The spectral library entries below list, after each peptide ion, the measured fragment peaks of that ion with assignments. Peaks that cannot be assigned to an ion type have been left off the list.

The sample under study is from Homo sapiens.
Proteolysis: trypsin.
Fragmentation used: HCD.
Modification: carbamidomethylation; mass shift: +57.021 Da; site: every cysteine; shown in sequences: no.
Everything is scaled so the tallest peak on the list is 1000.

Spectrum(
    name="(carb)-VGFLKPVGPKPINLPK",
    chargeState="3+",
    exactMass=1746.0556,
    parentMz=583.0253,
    peaks=[(129.102,1000,"y1-H2O"),(244.165,986,"y2"),(580.363,647,"y11^2"),(1159.720,616,"y11"),(681.429,450,"y6"),(644.411,390,"y12^2"),(120.081,384,"F immonium"),(226.155,321,"y2-H2O"),(143.082,283,"b1"),(325.187,280,"internal PIN"),(242.186,279,"internal LK"),(347.172,253,"b3"),(802.998,250,"y15^2"),(479.297,230,"internal PVGPK"),(535.667,220,"y15^3"),(700.954,220,"y13^2"),(200.103,197,"b2"),(177.102,197,"internal GF-CO"),(147.113,175,"y1"),(438.270,174,"internal PINL"),(963.598,161,"y9"),(183.149,119,"internal PI-CO"),(482.303,118,"y9^2"),(319.176,114,"a3"),(205.097,111,"internal GF"),(318.181,111,"internal GFL"),(211.144,109,"internal PI"),(157.097,102,"internal VG"),(357.250,100,"y3"),(382.245,99,"internal KPVG"),(906.581,86,"y8"),(1062.664,85,"y10"),(471.292,84,"y4"),(774.488,83,"y14^2"),(663.419,69,"internal PKPINL"),(516.661,69,"y14^3"),(283.177,65,"internal GPK"),(254.150,60,"internal PVG"),(389.256,57,"internal FLK"),(341.219,56,"y6^2")]
)
Conf.: confident

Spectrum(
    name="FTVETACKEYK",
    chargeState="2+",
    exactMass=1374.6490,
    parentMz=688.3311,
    peaks=[(221.128,1000,"a2"),(249.123,888,"b2"),(231.112,819,"b2-H2O"),(1028.469,804,"y8"),(120.081,762,"F immonium"),(899.426,691,"y7"),(1127.538,595,"y9"),(129.102,576,"y1-H2O"),(310.175,560,"y2"),(330.181,528,"b3-H2O"),(564.272,525,"y9^2"),(147.112,387,"y1"),(798.379,384,"y6"),(614.796,323,"y10^2"),(201.123,319,"internal TV"),(229.118,256,"internal VE"),(727.344,248,"y5"),(173.128,243,"internal TV-CO"),(130.086,203,"y1-NH3"),(136.075,167,"Y immonium"),(1066.483,163,"b9"),(679.325,151,"precursor-H2O^2"),(1010.458,141,"y8-H2O"),(514.739,125,"y8^2"),(133.043,105,"C(cam) immonium"),(567.310,101,"y4"),(450.216,99,"y7^2"),(477.234,91,"b4"),(102.055,91,"E immonium"),(203.102,90,"internal ET-CO"),(330.164,89,"internal TVE"),(439.218,88,"y3"),(289.132,83,"internal CK"),(505.733,81,"y8-H2O^2"),(421.208,76,"y3-H2O"),(1228.581,74,"y10"),(213.086,65,"internal ET-H2O"),(555.268,62,"y9-H2O^2"),(348.191,59,"b3"),(231.098,58,"internal ET"),(1109.519,51,"y9-H2O"),(1048.471,51,"b9-H2O"),(1229.556,50,"b10"),(605.792,50,"y10-H2O^2")]
)
Conf.: confident

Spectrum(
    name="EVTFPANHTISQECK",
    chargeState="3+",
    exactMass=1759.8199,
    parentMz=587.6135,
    peaks=[(120.081,1000,"F immonium"),(201.124,858,"a2"),(129.103,638,"y1-H2O"),(221.129,529,"internal TF-CO"),(307.144,379,"y2"),(110.072,359,"H immonium"),(651.284,331,"y5"),(130.087,316,"y1-NH3"),(147.113,299,"y1"),(102.056,280,"a1"),(312.157,244,"b3-H2O"),(642.808,244,"y11^2"),(865.413,193,"y7"),(283.141,172,"internal PAN"),(211.108,162,"b2-H2O"),(133.043,157,"C(cam) immonium"),(101.072,156,"Q immonium"),(634.298,147,"y11-NH3^2"),(169.098,138,"internal PA"),(141.103,138,"internal PA-CO"),(1002.463,135,"y8"),(764.368,127,"y6"),(215.140,119,"internal TI"),(229.119,117,"b2"),(633.802,61,"y11-H2O^2"),(187.145,54,"internal TI-CO"),(252.109,52,"internal NH"),(501.736,51,"y8^2"),(249.124,46,"internal TF")]
)
Conf.: confident